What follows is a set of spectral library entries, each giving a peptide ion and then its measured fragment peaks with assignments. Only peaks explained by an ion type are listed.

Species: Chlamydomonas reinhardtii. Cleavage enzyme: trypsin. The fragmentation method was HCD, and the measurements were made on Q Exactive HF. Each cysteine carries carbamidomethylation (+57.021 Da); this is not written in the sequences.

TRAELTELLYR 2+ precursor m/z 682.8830
[102.055, 17] imm. E
[112.087, 16] imm. R-17
[136.075, 100] imm. Y
[157.108, 10] y1-18
[158.092, 26] y1-17
[175.119, 98] y1
[241.128, 27] b2-17
[243.134, 9] int EL
[312.161, 12] b3-17
[321.155, 19] y2-17
[338.186, 10] y2
[344.182, 8] int ELT
[564.354, 12] y4
[794.442, 16] y6
[801.405, 24] b7
[907.520, 17] y7
[914.488, 26] b8
[1107.600, 23] y9
Confidence in the match: 99%

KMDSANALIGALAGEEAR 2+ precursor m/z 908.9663
[158.092, 17] y1-17
[175.119, 100] y1
[242.151, 7] int IGA
[246.156, 28] y2
[299.170, 8] int NAL
[313.188, 9] int GALA
[344.156, 8] int SANA
[370.208, 29] int ANAL
[632.298, 11] y6
[718.317, 7] b7
[745.383, 12] y7
[873.443, 49] y9
[986.526, 46] y10
[1099.610, 30] y11
[1170.647, 25] y12
[1284.694, 22] y13
[1355.729, 12] y14
[1557.797, 12] y16
[1688.829, 9] y17
Confidence in the match: 99%

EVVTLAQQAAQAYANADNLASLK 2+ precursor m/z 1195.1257
[185.129, 32] int LA
[187.145, 36] int TL-28
[197.128, 19] int TL-18
[200.103, 72] int AQ
[201.123, 100] a2
[211.108, 21] b2-18
[215.138, 55] int TL
[228.134, 23] int NL
[229.118, 89] b2
[257.125, 24] int QQ
[260.198, 21] y2
[271.140, 42] int QAA
[286.177, 32] int TLA
[299.173, 27] int NLA
[310.178, 19] b3-18
[313.188, 21] int LAQ
[328.191, 22] b3
[347.229, 49] y3
[385.245, 29] int VTLA
[399.199, 23] int AQQA
[411.225, 94] b4-18
[418.265, 44] y4
[429.234, 41] b4
[524.306, 36] b5-18
[531.353, 21] y5
[542.314, 16] b5
[595.340, 32] b6-18
[613.354, 19] b6
[645.396, 50] y6
[760.418, 29] y7
[831.458, 30] y8
[945.501, 41] y9
[1016.533, 44] y10
[1179.601, 41] y11
[1250.649, 49] y12
[1378.691, 18] y13
[1449.741, 38] y14
[1520.776, 24] y15
Confidence in the match: 99%